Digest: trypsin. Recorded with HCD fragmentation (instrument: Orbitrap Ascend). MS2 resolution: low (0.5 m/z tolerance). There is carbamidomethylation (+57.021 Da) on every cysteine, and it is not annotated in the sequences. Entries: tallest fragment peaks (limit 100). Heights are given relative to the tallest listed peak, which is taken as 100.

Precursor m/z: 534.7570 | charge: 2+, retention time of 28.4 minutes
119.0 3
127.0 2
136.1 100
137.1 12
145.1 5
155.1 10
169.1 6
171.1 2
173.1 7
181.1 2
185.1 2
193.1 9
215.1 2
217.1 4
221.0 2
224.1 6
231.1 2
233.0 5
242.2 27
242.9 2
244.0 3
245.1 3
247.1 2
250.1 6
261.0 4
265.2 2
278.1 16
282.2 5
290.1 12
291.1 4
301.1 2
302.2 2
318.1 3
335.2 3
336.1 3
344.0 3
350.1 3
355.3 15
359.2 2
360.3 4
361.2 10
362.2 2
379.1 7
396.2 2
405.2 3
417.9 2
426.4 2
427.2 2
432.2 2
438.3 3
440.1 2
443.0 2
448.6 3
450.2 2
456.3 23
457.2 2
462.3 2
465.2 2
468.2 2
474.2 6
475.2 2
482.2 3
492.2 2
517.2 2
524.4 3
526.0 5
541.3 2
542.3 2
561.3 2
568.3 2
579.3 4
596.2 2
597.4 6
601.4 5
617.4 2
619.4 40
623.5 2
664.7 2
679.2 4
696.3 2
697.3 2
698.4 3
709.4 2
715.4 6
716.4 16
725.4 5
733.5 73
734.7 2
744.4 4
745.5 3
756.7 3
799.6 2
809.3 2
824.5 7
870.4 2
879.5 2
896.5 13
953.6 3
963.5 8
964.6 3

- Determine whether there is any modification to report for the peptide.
  Yes. To be listed: a heavy SILAC label on K9.

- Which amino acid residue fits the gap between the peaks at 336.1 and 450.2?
  Peak-to-peak difference 114.1; matches asparagine (N), residue mass 114.0.

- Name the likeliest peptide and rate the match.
  1) DGYNYTLSK(+8) (0.99)

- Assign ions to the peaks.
  136.1,immonium Y
145.1,a2
155.1,y1
173.1,b2
242.2,y2
318.1,b3-H2O
336.1,b3
355.3,y3
432.2,b4-H2O
438.3,y4-H2O
450.2,b4
456.3,y4
457.2,y4 isotope
601.4,y5-H2O
619.4,y5
697.3,b6-NH3
715.4,y6-H2O
716.4,y6-NH3
733.5,y6
809.3,b7-H2O
879.5,y7-NH3
896.5,y7
953.6,y8

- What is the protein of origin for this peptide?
  Protein S100-A11 (S100A11, P31949), residues 28 to 36.

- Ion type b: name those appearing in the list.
  b2, b3 and b4.